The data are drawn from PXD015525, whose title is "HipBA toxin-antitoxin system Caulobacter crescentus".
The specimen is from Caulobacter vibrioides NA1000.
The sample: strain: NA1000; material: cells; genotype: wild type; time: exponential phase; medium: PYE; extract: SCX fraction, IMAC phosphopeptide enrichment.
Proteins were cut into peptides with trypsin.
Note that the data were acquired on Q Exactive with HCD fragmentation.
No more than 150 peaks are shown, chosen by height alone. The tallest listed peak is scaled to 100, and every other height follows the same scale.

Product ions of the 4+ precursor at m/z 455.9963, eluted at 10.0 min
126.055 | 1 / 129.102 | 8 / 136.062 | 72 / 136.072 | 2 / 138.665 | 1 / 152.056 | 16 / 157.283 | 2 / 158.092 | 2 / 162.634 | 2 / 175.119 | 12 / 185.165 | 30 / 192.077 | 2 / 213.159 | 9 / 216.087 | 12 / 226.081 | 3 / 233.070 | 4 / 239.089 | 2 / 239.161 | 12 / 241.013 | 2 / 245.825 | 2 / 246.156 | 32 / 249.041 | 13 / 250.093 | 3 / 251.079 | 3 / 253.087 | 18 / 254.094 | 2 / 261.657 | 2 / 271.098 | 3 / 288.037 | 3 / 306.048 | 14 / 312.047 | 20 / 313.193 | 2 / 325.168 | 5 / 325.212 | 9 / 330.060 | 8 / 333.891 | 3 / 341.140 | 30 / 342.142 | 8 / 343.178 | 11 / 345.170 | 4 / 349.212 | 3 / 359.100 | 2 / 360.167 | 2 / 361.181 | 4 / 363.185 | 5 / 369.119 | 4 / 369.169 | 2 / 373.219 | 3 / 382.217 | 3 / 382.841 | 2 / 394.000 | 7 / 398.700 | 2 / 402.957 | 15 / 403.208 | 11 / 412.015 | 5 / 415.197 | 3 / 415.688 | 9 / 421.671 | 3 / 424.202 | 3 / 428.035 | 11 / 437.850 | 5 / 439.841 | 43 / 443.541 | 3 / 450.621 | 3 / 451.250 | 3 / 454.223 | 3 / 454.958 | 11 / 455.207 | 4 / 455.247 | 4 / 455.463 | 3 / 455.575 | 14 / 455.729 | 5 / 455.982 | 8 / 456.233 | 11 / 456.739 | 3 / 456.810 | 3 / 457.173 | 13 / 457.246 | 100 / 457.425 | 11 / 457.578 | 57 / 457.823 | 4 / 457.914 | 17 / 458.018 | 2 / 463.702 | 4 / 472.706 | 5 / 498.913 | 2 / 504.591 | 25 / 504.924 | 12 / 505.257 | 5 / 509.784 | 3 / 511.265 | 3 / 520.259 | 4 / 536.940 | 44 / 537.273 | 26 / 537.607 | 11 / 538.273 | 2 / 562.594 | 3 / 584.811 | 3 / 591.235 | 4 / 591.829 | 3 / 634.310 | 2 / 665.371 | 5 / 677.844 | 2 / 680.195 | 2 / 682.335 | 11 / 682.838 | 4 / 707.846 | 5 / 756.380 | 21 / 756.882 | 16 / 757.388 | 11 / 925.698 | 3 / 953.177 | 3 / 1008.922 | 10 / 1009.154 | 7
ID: VLPPARKPDQKDDDAR - firm
PTMs: none
Chemical formula: C77H129N25O26
Monoisotopic mass: 1819.9541 Da
Matched intensity: 30%
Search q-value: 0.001
Source protein: histidine kinase (chvG, A0A0H3C4S8)
Residues: 132-147
Species: Caulobacter vibrioides
Precursor neutral mass: 1819.956 Da
Interpreted peaks: y(1)-17 = 158.092; y(1) = 175.119; a(2) = 185.165; b(2) = 213.159; y(2) = 246.156; y(6)^2 = 360.167; y(3) = 361.181; y(14)^4 = 402.957; y(14)^4 isotope = 403.208; y(7)-18^2 = 415.197; y(7)-17^2 = 415.688; y(7)^2 = 424.202; y(8)-18^2 = 472.706; y(13)^3 = 504.591; y(13)^3 isotope = 504.924; y(13)^3 2nd isotope = 505.257; y(14)^3 = 536.940; y(14)^3 isotope = 537.273; y(14)^3 2nd isotope = 537.607; y(5) = 591.235; internal PARKPD = 665.371; y(12)^2 = 707.846; y(13)^2 = 756.380; y(13)^2 isotope = 756.882; y(13)^2 2nd isotope = 757.388